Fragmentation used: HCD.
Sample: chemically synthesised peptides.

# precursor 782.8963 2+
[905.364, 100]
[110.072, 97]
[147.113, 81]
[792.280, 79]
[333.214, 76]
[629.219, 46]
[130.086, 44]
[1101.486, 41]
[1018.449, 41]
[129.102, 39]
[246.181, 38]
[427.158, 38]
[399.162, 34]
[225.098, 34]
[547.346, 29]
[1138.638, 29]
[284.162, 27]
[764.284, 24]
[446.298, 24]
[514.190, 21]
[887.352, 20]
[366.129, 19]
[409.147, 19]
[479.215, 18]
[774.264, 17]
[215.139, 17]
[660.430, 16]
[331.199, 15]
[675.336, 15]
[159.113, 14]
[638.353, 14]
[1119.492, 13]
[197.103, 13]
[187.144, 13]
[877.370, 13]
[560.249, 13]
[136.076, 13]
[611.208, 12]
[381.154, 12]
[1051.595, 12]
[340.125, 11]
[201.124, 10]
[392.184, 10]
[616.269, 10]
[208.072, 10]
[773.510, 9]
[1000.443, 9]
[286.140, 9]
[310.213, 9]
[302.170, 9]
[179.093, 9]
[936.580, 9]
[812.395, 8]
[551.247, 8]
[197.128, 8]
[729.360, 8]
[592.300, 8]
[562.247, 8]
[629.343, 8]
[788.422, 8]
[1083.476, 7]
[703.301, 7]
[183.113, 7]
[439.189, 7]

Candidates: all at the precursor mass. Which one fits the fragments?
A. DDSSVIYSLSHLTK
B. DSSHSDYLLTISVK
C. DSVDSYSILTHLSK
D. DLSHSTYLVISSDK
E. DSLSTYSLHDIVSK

Pick B, DSSHSDYLLTISVK.

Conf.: 0.99
Explained peaks:
905.364 → b8
110.072 → imm(H)
147.113 → y1
792.280 → b7
333.214 → y3
629.219 → b6
130.086 → y1-NH3
1101.486 → b10-H2O
1018.449 → b9
129.102 → y1-H2O
246.181 → y2
427.158 → b4
399.162 → a4
225.098 → int SH
547.346 → y5
1138.638 → y10
284.162 → int TIS-H2O
764.284 → a7
446.298 → y4
514.190 → b5
887.352 → b8-H2O
366.129 → int SDY
409.147 → b4-H2O
479.215 → int SDYL
774.264 → b7-H2O
215.139 → int LT
660.430 → y6
638.353 → y11++
1119.492 → b10
197.103 → int SH-CO
187.144 → int LT-CO
877.370 → a8
560.249 → b10++
136.076 → imm(Y)
611.208 → b6-H2O
1051.595 → y9
340.125 → int HSD
201.124 → int IS
392.184 → int DYL
773.510 → y7
1000.443 → b9-H2O
302.170 → int TIS
936.580 → y8
551.247 → b10-H2O++
197.128 → int LT-H2O
629.343 → y11-H2O++
183.113 → int IS-H2O